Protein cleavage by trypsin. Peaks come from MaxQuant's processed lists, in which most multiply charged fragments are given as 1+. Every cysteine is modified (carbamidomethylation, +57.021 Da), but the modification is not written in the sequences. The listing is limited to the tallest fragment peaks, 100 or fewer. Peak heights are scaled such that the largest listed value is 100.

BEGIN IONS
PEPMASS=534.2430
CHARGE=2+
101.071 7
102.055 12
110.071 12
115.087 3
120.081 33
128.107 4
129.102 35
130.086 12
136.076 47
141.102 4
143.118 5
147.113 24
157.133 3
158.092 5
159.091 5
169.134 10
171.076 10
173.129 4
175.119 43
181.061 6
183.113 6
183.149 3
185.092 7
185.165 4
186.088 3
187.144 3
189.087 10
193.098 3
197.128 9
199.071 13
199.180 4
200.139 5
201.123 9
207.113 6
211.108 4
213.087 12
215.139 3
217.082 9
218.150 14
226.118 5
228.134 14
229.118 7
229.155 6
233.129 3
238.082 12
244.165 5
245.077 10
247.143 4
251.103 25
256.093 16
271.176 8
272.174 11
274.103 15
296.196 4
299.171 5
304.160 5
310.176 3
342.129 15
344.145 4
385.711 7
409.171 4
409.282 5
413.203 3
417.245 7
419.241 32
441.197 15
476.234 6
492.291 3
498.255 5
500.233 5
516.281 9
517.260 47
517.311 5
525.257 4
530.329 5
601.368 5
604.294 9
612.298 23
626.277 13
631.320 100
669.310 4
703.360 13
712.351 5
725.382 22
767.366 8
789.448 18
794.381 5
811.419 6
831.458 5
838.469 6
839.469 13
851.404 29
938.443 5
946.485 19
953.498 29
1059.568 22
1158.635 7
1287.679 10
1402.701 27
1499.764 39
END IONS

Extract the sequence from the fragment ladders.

Converting the precursor at m/z 534.2430 (2+) to neutral mass gives 1066.471 Da.

y series from the C-terminal end, starting value H2O + H+ (19.018):
y1 175.119: +156.101 = R
y2 272.174: +97.055 = P
y3 419.241: +147.067 = F
y5 631.320: +212.079 = possibly D + P (order not shown)
y6 794.381: +163.061 = Y
y7 851.404: +57.023 = G
y8 938.443: +87.039 = S
Gap between the last y ion and the whole peptide (MH+): 129.04 = a mass that would fit E

Start at 1.007 (a proton) and follow the b series from the N-terminus:
b2 217.082: +216.075 = possibly D + T, or E + S (order not shown)
b3 274.103: +57.021 = G

What the steps support is [129.04]SGY[212.079]FPR; they leave the rest open.

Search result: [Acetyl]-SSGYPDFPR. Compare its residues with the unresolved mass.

129.04 Da is [Acetyl]-S, whose residues add up to 129.043.
212.079 Da is PD, whose residues add up to 212.080.
Whole peptide: calculated 1066.472 Da, measured 1066.471.

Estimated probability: 0.85
Peak labels:
m/z 631.320: y5
m/z 136.076: Y immonium
m/z 175.119: y1
m/z 120.081: F immonium
m/z 419.241: y3
m/z 851.404: y7
m/z 256.093: b3-H2O
m/z 274.103: b3
m/z 199.071: b2-H2O
m/z 102.055: a1
m/z 272.174: y2
m/z 189.087: a2
m/z 217.082: b2
m/z 158.092: y1-NH3
m/z 938.443: y8
m/z 794.381: y6